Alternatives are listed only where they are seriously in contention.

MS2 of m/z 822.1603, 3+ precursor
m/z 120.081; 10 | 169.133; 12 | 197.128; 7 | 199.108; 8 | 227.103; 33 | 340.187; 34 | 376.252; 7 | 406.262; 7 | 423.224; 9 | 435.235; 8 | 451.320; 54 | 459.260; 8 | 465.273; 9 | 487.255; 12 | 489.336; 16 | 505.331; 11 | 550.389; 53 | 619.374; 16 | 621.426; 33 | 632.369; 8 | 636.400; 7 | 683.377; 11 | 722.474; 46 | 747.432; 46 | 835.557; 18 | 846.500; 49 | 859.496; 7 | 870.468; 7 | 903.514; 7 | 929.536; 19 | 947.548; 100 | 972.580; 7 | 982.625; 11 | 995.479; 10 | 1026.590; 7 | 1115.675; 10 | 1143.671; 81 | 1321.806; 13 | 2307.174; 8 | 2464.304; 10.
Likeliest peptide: [+304.2071]-TVNQVTPVPELFLTAVK[+304.2071], probability 99%
PTMs: a TMTpro tag on the N-terminus and a TMTpro tag on K17; Backbone bonds with an ion: 13 of 16; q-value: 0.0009; Measured neutral mass: 2463.459 Da; Peptide ends: one end was not made by the enzyme; Residues whose order the peaks leave open: P7-V8, P9-L11
Fragment matches:
| m/z | ion |
|---|---|
| 120.081 | imm(F) |
| 169.133 | internal PV-CO |
| 197.128 | internal PV |
| 199.108 | internal TP |
| 227.103 | internal PE |
| 340.187 | internal PEL |
| 406.262 | b1 |
| 423.224 | internal PVPE |
| 451.320 | y1 |
| 487.255 | internal PELF |
| 505.331 | b2 |
| 550.389 | y2 |
| 619.374 | b3 |
| 621.426 | y3 |
| 683.377 | internal PVPELF |
| 722.474 | y4 |
| 747.432 | b4 |
| 835.557 | y5 |
| 846.500 | b5 |
| 929.536 | b6-H2O |
| 947.548 | b6 |
| 982.625 | y6 |
| 1026.590 | b7-H2O |
| 1115.675 | a8 |
| 1143.671 | b8 |
| 1321.806 | y9 |

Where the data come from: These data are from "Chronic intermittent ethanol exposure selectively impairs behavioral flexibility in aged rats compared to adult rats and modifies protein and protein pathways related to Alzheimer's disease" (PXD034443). The sample was sourced from Rattus norvegicus. Proteolytic enzyme: trypsin. The data come from Q Exactive HF.